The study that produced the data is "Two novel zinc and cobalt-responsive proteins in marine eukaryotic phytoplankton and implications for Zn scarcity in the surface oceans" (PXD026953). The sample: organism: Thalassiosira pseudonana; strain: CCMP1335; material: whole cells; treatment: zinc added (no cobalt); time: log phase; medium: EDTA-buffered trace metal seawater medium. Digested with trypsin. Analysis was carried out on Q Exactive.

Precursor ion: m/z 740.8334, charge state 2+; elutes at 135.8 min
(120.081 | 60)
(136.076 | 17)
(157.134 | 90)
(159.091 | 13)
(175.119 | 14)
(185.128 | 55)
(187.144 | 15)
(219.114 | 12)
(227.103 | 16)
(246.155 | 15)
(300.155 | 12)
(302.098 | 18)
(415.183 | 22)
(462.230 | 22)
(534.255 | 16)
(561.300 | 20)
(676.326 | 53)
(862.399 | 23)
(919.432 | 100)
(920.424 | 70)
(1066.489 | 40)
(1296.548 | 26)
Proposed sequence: LADDFGWDVSEAR
Match confidence: 0.90
Modified residues: none | Chemical formula: C65H93N17O23 | Calculated monoisotopic mass: 1479.6630 Da | Matched intensity: 80% | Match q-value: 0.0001 | Protein match: Translation factor tu domain 2 (THAPSDRAFT_269148, B8C469) | Position in protein: 613-625
Ions assigned:
* 120.081 = immonium F
* 157.134 = a2
* 159.091 = immonium W
* 175.119 = y1
* 185.128 = b2
* 246.155 = y2
* 300.155 = b3
* 302.098 = internal ADD
* 415.183 = b4
* 462.230 = y4
* 561.300 = y5
* 676.326 = y6
* 862.399 = y7
* 919.432 = y8
* 1066.489 = y9
* 1296.548 = y11